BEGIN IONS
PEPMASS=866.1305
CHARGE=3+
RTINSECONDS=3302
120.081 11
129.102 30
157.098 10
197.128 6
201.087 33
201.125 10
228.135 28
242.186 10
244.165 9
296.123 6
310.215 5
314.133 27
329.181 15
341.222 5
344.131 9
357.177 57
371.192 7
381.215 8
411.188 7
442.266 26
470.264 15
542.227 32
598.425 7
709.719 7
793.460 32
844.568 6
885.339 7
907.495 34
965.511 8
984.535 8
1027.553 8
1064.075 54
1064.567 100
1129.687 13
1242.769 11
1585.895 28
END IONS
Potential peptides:
1) GVAEIPTDPMPMDIADVFVILKPK (prob. 90%)
Monoisotopic mass: 2595.3692 Da
Precursor error: +0.2 ppm
Bonds covered: 11 of 23
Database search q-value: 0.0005
Source protein: Heavy metal efflux pump, CzcA family (Celly_3218, F0REM0)
Observed mass: 2595.370 Da
Residues whose order the peaks leave open: G1-V2, P6-D8, P9-M10, P11-D13, A15-V17, F18-V19, I20-K22, P23-K24
Annotation:
244.165  y2 +PK
598.425  y5 +ILK
844.568  y7 +FV
1129.687  y10 +ADV
1242.769  y11 +I
1585.895  y14 +PMD
793.460  y14++
907.495  y16++ +PM
1064.075  y19++ +PTD
157.098  b2 +GV
228.135  b3 +A
357.177  b4 +E
470.264  b5 +I
129.102  a2
329.181  a4
442.266  a5
201.087  internal AE
242.186  internal LK
296.123  internal PTD-H2O
314.133  internal PTD
344.131  internal DPM
411.188  internal PTDP
542.227  internal PTDPM
120.081  imm F
1064.567  y19++ isotope

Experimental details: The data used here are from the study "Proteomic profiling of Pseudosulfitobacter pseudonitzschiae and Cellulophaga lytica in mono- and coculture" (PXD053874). Species listed for the study: Cellulophaga lytica and Pseudosulfitobacter pseudonitzschiae. Conditions of this sample: material: cells from agar colonies; medium: RMAR agar (1.2% agar). Proteins were digested with trypsin. Instrument used: Orbitrap Exploris 480. Fragmentation used: HCD.